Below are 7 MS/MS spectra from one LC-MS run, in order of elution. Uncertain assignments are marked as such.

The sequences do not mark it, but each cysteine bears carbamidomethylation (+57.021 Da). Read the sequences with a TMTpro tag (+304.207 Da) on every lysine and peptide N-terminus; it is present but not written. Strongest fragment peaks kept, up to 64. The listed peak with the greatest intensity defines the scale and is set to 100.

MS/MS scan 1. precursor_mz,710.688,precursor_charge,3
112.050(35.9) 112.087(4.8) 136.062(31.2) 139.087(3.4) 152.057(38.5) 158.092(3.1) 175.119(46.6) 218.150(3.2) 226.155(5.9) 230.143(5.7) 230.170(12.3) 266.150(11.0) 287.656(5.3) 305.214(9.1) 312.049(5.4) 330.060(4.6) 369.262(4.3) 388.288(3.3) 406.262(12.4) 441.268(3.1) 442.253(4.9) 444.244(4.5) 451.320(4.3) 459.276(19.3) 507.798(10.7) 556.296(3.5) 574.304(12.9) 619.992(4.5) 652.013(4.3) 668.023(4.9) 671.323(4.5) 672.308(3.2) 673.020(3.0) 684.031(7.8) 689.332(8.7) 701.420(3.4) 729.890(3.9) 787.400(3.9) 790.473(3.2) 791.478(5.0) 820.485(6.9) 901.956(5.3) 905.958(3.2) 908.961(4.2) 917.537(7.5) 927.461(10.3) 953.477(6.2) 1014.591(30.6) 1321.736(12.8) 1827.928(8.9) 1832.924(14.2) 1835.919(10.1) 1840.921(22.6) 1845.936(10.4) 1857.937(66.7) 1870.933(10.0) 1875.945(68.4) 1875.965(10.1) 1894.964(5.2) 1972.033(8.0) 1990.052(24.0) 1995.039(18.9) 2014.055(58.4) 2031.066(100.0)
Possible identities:
1. KS[Phospho]STSFDDDAGRR (30%)
2. KSS[Phospho]TSFDDDAGRR (25%)
3. KSSTS[Phospho]FDDDAGRR (20%)
4. KSST[Phospho]SFDDDAGRR (10%)
The peaks do not settle the modification site.
Organism: Rattus norvegicus
What each peak is, assuming the first: {"175.119": "y1+", "459.276": "y4+", "230.143": "y4++", "574.304": "y5+", "287.656": "y5++", "689.332": "y6+", "369.262": "b1++", "158.092": "y1-NH3+", "441.268": "y4-H2O+", "442.253": "y4-NH3+", "556.296": "y5-H2O+", "671.323": "y6-H2O+", "672.308": "y6-NH3+", "444.244": "b2-NH3++", "729.890": "b8-H3PO4++", "787.400": "b9-H3PO4++", "112.087": "imm. R-NH3", "305.214": "intact tag"}

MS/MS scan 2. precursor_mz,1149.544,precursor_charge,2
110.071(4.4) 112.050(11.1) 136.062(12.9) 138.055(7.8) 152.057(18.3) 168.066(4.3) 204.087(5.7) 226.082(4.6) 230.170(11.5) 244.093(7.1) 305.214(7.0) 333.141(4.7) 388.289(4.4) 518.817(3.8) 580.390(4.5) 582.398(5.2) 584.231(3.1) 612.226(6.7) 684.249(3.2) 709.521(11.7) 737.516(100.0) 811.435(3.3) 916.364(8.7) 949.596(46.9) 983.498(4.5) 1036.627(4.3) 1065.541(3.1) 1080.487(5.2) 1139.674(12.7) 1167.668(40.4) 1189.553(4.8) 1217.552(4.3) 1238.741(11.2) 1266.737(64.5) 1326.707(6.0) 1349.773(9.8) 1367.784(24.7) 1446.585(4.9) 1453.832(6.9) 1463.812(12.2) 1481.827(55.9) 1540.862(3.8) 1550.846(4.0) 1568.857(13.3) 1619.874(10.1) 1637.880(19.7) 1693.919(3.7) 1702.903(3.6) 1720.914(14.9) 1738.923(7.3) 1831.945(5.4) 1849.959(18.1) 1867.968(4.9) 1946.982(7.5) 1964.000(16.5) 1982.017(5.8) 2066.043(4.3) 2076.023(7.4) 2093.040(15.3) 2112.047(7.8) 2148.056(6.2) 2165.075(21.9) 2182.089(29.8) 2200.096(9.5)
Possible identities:
1. KPDSMVTNSS[Phospho]TENEA (85%)
2. KPDSMVTNSST[Phospho]ENEA (10%)
The peaks do not settle the modification site.
Calculated mass: 2297.0744 Da
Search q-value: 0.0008
Order not shown by the fragments: P2-D3, S10-E12, N13-A15
What each peak is, assuming the first: {"333.141": "y3+", "737.516": "b1+", "949.596": "b3+", "1036.627": "b4+", "1167.668": "b5+", "1266.737": "b6+", "1367.784": "b7+", "1481.827": "b8+", "1568.857": "b9+", "1349.773": "b7-H2O+", "1463.812": "b8-H2O+", "1550.846": "b9-H2O+", "1637.880": "b10-H3PO4+", "1738.923": "b11-H3PO4+", "1867.968": "b12-H3PO4+", "1982.017": "b13-H3PO4+", "709.521": "a1+", "1139.674": "a5+", "1238.741": "a6+", "1453.832": "a8+", "1540.862": "a9+", "226.082": "int(EN-H2O)", "244.093": "int(EN)", "305.214": "intact tag"}

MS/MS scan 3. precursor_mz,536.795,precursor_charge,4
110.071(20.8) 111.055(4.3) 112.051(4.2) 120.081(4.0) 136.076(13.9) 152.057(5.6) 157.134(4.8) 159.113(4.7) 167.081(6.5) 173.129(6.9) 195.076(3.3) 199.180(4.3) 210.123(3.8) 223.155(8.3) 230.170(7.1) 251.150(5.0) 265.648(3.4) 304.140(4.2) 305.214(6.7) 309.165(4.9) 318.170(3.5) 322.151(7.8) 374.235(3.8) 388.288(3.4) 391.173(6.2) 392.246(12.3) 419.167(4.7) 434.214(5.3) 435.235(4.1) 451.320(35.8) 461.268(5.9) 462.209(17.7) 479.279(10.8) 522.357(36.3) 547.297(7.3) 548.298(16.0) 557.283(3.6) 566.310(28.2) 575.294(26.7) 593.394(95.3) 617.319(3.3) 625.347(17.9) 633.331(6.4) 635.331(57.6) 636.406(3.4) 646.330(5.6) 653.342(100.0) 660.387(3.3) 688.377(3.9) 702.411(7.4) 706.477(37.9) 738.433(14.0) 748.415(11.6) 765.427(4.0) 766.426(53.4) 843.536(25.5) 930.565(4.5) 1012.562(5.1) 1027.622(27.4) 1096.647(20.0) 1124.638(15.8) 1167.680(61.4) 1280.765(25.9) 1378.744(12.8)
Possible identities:
1. SSSSLLAS[Phospho]PSHIAAK (99%)
Calculated mass: 2143.1535 Da
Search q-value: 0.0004
Order not shown by the fragments: A7-S8
What each peak is: {"451.320": "y1+", "522.357": "y2+", "593.394": "y3+", "706.477": "y4+", "843.536": "y5+", "930.565": "y6+", "1027.622": "y7+", "633.331": "y9++", "1378.744": "y10+", "392.246": "b1+", "479.279": "b2+", "566.310": "b3+", "653.342": "b4+", "766.426": "b5+", "1096.647": "y8-H3PO4+", "1167.680": "y9-H3PO4+", "1280.765": "y10-H3PO4+", "461.268": "b2-H2O+", "548.298": "b3-H2O+", "635.331": "b4-H2O+", "748.415": "b5-H2O+", "625.347": "a4+", "738.433": "a5+", "223.155": "int(HI-CO)", "251.150": "int(HI)", "304.140": "int(PSH-H2O)", "322.151": "int(PSH)", "435.235": "int(PSHI)", "110.071": "imm. H", "305.214": "intact tag"}

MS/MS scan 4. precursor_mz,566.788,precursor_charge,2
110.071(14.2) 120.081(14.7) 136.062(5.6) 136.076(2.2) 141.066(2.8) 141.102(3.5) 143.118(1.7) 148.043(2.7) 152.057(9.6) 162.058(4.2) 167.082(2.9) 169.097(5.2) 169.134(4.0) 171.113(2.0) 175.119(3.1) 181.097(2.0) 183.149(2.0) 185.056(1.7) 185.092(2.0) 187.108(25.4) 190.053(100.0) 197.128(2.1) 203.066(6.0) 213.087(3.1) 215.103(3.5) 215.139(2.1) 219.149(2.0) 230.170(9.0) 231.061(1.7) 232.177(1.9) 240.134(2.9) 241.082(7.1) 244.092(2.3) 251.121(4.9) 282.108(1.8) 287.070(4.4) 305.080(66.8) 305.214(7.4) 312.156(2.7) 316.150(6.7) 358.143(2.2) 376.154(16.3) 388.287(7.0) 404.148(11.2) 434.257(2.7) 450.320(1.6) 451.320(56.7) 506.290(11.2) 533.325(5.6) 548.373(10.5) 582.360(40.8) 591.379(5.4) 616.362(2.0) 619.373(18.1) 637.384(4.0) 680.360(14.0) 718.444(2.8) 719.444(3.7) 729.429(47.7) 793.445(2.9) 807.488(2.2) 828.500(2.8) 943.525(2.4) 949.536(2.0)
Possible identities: not identified

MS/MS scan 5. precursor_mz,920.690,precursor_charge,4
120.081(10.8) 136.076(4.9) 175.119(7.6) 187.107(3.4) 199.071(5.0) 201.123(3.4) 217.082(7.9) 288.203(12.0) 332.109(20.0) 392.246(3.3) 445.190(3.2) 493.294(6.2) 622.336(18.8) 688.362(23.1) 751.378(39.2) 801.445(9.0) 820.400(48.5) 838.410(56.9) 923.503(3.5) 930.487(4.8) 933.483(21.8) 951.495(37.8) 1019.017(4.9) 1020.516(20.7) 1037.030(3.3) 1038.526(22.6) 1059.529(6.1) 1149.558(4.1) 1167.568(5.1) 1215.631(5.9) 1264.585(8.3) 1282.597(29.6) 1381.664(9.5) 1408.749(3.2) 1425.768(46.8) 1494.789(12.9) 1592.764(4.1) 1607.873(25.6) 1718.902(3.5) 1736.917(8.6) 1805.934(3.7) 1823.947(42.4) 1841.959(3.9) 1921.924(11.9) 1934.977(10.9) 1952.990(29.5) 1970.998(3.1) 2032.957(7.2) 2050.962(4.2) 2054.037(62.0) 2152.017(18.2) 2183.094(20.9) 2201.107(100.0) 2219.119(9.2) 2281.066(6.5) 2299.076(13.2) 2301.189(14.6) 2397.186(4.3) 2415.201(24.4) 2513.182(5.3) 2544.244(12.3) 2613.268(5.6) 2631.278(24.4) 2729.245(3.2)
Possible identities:
1. STEESLSEDVFTESELS[Phospho]PIREELPSSELR (99%)
Calculated mass: 3678.7362 Da
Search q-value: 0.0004
Organism: Rattus norvegicus
Order not shown by the fragments: S14-L16, P18-I19, P24-E27
What each peak is: {"175.119": "y1+", "288.203": "y2+", "688.362": "y6+", "801.445": "y7+", "930.487": "y8+", "1059.529": "y9+", "1215.631": "y10+", "1425.768": "y12+", "1592.764": "y13+", "1921.924": "y16+", "2050.962": "y17+", "2152.017": "y18+", "2299.076": "y19+", "2513.182": "y21+", "2729.245": "y23+", "392.246": "b1+", "493.294": "b2+", "622.336": "b3+", "751.378": "b4+", "838.410": "b5+", "951.495": "b6+", "1038.526": "b7+", "1167.568": "b8+", "1282.597": "b9+", "1381.664": "b10+", "1408.749": "y12-NH3+", "1494.789": "y13-H3PO4+", "1607.873": "y14-H3PO4+", "1736.917": "y15-H3PO4+", "1823.947": "y16-H3PO4+", "1952.990": "y17-H3PO4+", "2032.957": "y17-H2O+", "2054.037": "y18-H3PO4+", "2201.107": "y19-H3PO4+", "2281.066": "y19-H2O+", "2415.201": "y21-H3PO4+", "2544.244": "y22-H3PO4+", "2631.278": "y23-H3PO4+", "820.400": "b5-H2O+", "933.483": "b6-H2O+", "1020.516": "b7-H2O+", "1149.558": "b8-H2O+", "1264.585": "b9-H2O+", "923.503": "a6+", "199.071": "int(ES-H2O)", "201.123": "int(SL)", "217.082": "int(ES)", "332.109": "int(SED)", "445.190": "int(LSED)", "120.081": "imm. F"}

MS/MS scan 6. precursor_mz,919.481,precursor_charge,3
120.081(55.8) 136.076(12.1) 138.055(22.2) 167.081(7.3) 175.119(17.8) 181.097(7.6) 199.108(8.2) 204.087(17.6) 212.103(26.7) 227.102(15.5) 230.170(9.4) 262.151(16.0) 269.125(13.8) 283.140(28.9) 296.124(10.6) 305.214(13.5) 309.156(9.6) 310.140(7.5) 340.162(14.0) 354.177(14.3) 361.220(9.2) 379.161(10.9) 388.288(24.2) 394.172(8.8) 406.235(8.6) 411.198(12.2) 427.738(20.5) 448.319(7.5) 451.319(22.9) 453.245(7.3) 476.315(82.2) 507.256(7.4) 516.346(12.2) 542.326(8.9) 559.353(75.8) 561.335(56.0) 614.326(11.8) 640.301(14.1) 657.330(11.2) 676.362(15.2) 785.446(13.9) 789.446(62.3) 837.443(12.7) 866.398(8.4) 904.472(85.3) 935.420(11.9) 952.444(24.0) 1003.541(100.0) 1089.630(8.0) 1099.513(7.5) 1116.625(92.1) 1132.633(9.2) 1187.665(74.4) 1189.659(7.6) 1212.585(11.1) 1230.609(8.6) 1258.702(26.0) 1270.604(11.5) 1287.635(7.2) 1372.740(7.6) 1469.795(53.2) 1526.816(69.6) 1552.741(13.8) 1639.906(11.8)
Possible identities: no reliable match

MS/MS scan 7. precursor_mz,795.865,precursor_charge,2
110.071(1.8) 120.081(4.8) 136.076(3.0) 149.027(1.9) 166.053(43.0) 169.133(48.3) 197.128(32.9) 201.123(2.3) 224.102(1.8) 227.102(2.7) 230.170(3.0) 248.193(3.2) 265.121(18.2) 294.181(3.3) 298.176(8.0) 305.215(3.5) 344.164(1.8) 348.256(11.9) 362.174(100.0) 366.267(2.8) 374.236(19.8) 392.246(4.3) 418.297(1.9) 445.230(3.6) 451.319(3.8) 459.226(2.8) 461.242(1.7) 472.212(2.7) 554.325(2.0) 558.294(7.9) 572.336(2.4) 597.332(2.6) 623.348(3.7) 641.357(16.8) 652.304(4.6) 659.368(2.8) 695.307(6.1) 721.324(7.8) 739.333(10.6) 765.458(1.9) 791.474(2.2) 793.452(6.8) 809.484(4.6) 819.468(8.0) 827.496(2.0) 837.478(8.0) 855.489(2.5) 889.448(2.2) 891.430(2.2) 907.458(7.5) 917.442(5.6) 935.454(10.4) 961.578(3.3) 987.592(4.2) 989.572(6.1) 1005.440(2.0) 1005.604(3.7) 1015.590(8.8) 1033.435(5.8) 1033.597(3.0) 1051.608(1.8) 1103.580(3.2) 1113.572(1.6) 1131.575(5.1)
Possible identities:
1. S[Phospho]PTS[Phospho]PVPVPVM[Oxidation] (90%)
2. SPT[Phospho]S[Phospho]PVPVPVM[Oxidation] (5%)
The peaks do not settle the modification site.
Calculated mass: 1589.7138 Da
Organism: Rattus norvegicus
Order not shown by the fragments: P2-V6
What each peak is, assuming the first: {"166.053": "y1+", "265.121": "y2+", "362.174": "y3+", "461.242": "y4+", "558.294": "y5+", "472.212": "b1+", "1033.435": "b6+", "201.123": "y2-CH4SO+", "298.176": "y3-CH4SO+", "344.164": "y3-H2O+", "572.336": "b3-H3PO4+", "652.304": "b3-H2O+", "739.333": "b4-H3PO4+", "935.454": "b6-H3PO4+", "1131.575": "b8-H3PO4+", "1005.440": "a6+", "169.133": "int(PV-CO)", "197.128": "int(PV)", "294.181": "int(PVP)", "305.215": "intact tag"}

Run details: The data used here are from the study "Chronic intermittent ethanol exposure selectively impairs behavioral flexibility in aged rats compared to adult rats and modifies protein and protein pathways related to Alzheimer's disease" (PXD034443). Organism: Rattus norvegicus. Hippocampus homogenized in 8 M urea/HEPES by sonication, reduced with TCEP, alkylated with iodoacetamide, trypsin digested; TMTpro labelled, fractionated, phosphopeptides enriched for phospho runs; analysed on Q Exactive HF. The sample: material: hippocampus; time: young adult (8 weeks old at start); extract: phosphopeptide enrichment; tmt mix: ethanol gavage and water gavage rats; fraction: 10. Digested with trypsin. The instrument used was Q Exactive HF.